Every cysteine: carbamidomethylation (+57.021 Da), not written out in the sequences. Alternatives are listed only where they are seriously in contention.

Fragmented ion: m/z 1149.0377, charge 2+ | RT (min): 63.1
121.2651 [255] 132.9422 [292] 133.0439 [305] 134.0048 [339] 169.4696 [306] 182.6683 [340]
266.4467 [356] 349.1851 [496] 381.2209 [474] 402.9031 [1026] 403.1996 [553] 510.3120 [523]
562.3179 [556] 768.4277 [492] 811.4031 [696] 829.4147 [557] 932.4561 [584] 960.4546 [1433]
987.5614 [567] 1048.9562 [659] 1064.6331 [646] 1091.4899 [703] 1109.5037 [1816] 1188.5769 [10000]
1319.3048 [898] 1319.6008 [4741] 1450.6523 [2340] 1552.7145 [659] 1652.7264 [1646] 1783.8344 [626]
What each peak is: 349.1851 [y3+], 1188.5769 [y10+], 1319.6008 [y11+], 1450.6523 [y12+], 1652.7264 [y14+], 1109.5037 [b10+], 829.4147 [b8-H2O+], 960.4546 [b9-H2O+], 1091.4899 [b10-H2O+], 403.1996 [internal-ISMA]
Call: IISMAETTMMPEEIELEMAK, 90%
Modifications: none; Precursor error: -4.4 ppm; Share of listed intensity explained: 70%; Backbone bonds with an ion: 5 of 19; Protein: bMERB domain-containing protein 1 (BMERB1, Q96MC5); Protein's organism: Homo sapiens; Measured neutral mass: 2296.061 Da; Residues the ladder does not order: I1-E6, P11-E17, M18-K20

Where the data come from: Derived from Homo sapiens. Ion dissociation was performed by HCD.